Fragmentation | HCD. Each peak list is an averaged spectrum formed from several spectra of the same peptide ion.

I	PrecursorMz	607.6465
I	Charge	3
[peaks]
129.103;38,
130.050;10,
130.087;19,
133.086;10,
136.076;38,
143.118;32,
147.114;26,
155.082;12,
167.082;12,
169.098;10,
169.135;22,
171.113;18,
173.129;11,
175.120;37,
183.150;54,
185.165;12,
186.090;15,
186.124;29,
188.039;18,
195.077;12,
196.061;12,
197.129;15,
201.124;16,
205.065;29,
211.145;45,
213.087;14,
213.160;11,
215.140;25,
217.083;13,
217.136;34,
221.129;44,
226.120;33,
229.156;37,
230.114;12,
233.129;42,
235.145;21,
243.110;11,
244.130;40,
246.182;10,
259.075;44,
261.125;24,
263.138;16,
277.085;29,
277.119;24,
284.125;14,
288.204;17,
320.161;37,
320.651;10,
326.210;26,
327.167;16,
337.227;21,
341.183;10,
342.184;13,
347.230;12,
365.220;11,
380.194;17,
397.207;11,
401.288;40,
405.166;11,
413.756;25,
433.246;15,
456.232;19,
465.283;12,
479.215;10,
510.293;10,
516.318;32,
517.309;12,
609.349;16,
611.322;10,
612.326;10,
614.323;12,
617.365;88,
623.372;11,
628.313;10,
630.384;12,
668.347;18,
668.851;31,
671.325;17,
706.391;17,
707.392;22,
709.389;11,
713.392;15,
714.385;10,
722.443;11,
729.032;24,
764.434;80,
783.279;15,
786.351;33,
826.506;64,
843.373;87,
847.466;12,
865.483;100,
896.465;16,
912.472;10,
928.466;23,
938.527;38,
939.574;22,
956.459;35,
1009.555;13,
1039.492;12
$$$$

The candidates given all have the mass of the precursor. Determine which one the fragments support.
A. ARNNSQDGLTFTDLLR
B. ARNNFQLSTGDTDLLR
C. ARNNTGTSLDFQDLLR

(A)

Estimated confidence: secure
Peak annotations: [(175.120, "y1"), (288.204, "y2"), (401.288, "y3"), (516.318, "y4"), (617.365, "y5"), (764.434, "y6"), (865.483, "y7"), (433.246, "y7^2"), (456.232, "b4"), (671.325, "b6"), (786.351, "b7"), (843.373, "b8"), (956.459, "b9"), (847.466, "y7-H2O"), (1039.492, "b10-H2O"), (928.466, "a9")]